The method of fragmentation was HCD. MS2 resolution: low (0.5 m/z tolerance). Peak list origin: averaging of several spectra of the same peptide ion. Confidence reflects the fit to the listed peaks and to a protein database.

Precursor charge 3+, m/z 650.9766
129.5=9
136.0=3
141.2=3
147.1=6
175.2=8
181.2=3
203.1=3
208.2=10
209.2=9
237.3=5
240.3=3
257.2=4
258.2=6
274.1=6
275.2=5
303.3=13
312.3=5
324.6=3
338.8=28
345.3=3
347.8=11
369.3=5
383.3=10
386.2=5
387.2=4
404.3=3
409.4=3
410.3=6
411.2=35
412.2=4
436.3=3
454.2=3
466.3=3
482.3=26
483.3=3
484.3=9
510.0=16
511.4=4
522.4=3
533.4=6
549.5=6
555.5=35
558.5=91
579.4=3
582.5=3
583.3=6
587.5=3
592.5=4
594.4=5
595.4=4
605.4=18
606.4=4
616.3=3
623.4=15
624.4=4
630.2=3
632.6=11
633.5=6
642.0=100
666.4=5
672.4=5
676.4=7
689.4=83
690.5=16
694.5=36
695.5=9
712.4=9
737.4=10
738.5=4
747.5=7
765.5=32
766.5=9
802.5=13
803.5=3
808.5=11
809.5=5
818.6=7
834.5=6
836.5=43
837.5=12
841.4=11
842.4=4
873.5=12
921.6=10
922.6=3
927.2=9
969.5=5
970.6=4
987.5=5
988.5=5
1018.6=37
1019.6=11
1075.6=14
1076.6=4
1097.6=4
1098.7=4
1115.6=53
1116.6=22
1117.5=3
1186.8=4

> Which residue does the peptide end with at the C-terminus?
Lysine, i.e. K.

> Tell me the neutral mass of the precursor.
Taking the proton mass 1.00728 off the m/z and then multiplying by 3 gives 1949.908 Da.

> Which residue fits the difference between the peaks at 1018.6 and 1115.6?
The residue matching the gap of 97.0 is proline (P), residue mass 97.1.

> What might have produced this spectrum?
{"HVGGGGGTAAAPPSSDVEEQK": 0.99}

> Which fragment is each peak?
y1+ (147.1) | b2+ (237.3) | y2-H2O+ (257.2) | b9++ (347.8) | b10++ (383.3) | y3+ (404.3) | y9++ (510.0) | b7+ (522.4) | y4+ (533.4) | y10++ (558.5) | b8-H2O+ (605.4) | b8-H2O+ iso1 (606.4) | b8+ (623.4) | b8+ iso1 (624.4) | y5+ (632.6) | y5+ iso1 (633.5) | b9-H2O+ (676.4) | b9+ (694.5) | b9+ iso1 (695.5) | b10+ (765.5) | b10+ iso1 (766.5) | y7+ (834.5) | b11+ (836.5) | b11+ iso1 (837.5) | y8+ (921.6) | y8+ iso1 (922.6) | y9+ (1018.6) | y9+ iso1 (1019.6) | y10-H2O+ (1097.6) | y10-H2O+ iso1 (1098.7) | y10+ (1115.6) | y10+ iso1 (1116.6)

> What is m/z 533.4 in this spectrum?
The annotation at m/z 533.4 is y4+, which stands for the last 4 residues (EEQK), charge 1+.

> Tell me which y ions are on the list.
y1, y3, y4, y5, y7, y8, y9 and y10.

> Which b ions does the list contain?
b2, b7, b8, b9, b10 and b11.